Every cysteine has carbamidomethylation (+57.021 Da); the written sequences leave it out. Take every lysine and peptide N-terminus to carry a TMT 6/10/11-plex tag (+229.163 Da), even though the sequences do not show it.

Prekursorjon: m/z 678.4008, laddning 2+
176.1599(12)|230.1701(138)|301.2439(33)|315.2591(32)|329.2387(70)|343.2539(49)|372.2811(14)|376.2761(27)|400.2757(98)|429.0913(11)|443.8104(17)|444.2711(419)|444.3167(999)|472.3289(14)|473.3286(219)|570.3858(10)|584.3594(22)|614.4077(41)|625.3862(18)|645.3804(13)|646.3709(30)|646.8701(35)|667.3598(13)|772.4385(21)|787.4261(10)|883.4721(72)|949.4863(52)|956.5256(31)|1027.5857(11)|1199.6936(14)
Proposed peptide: VAPSPSDPK (high, 99%)
Formula: C55[13C]8H104N12[15N]2O18 | Calculated monoisotopic mass: 1354.7862 Da | Precursor mass error: +0.6 ppm | Share of listed intensity explained: 29% | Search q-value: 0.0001 | Species: Rattus norvegicus
Assigned peaks: 376.2761 y1; 473.3286 y2; 772.4385 y5; 956.5256 y7; 329.2387 b1; 400.2757 b2; 584.3594 b4; 883.4721 b7; 301.2439 a1; 372.2811 a2; 230.1701 whole tag

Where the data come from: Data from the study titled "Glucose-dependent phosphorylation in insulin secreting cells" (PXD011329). The sample was prepared from Rattus norvegicus. Recorded for this sample: strain: INS-1E; material: cell lysate; medium: Krebs-Ringer bicarbonate HEPES buffer; multiplexed conditions: high glucose 16.7 mM and low glucose 2.5 mM at 5, 30 and 60 min. The protease here was trypsin. Note that the instrument was LTQ Orbitrap Elite.